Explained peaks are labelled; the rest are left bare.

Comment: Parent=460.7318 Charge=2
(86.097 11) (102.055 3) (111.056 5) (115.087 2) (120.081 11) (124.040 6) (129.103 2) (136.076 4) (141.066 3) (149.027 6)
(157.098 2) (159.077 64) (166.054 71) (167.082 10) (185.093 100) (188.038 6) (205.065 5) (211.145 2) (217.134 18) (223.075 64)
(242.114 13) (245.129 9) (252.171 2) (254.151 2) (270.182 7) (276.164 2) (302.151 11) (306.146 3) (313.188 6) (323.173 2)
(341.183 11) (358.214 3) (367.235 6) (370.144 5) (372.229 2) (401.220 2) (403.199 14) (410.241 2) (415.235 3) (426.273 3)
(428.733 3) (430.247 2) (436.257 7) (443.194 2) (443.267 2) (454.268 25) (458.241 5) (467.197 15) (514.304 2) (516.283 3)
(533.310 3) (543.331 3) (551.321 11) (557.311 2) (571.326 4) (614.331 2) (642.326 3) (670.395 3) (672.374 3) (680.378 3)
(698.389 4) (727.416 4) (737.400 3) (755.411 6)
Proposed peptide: no confident match
Neutral mass: 919.449 Da

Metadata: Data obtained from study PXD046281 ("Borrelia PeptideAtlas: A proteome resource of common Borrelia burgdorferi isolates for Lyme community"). The sample under study is from Borreliella burgdorferi. Sample conditions: run type: fraction series; strain: B31-5A4; extract: total proteome, high pH reversed-phase fractionation; fraction: fraction 12.